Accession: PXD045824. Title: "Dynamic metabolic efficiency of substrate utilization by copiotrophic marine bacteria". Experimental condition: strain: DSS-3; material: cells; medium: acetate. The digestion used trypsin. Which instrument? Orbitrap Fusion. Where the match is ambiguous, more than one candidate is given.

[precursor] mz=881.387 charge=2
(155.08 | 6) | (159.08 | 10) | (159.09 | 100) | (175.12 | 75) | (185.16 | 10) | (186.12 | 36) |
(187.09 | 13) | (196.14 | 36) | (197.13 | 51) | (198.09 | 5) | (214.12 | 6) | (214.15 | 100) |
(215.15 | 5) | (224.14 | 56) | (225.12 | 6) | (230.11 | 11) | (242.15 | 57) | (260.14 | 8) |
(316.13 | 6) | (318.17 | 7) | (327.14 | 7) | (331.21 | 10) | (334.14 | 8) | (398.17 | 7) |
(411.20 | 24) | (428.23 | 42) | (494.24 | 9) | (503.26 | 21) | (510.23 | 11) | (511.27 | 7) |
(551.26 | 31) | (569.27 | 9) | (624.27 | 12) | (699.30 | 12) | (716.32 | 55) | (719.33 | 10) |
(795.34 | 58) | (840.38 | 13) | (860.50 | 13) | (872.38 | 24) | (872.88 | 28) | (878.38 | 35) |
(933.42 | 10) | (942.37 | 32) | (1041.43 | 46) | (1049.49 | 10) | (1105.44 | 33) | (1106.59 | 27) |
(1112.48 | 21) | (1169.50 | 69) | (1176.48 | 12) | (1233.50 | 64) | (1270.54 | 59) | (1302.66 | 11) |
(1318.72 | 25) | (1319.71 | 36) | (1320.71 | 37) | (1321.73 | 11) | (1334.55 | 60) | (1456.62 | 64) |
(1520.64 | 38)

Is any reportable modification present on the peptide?
Yes. Present: oxidation on M8.

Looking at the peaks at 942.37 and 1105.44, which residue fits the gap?
gap=163.07; residue=tyrosine (Y); residue mass=163.06

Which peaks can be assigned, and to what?
ion	m/z
imm W	159.09
a2	214.15
y1	175.12
y11-64	1169.50
y11	1233.50
y13-64	1456.62
y12	1334.55
y12-64	1270.54
y7	795.34
b2	242.15
b2-18	224.14
b3	428.23
y13	1520.64
y8-64	878.38
y9	1105.44
y8	942.37
p-17(2+)	872.88
b3-17	411.20
p-18(2+)	872.38
y10-64	1112.48
y5	624.27
y10	1176.48
internal TGA	230.11
y4	510.23
internal TG	159.08
b5-17	569.27
b4-18	511.27
y7(2+)	398.17
b2-17	225.12

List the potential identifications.
QLWTGAYM[Oxidation]GNNGYDR - 99%

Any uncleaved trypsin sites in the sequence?
It has none.

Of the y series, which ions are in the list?
y1, y4, y5, y7, y8, y9, y10, y11, y12 and y13.

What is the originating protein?
NADH-dependent flavin oxidoreductase, Oye family (SPO2615, Q5LQ81, Ruegeria pomeroyi), residues 282 to 296.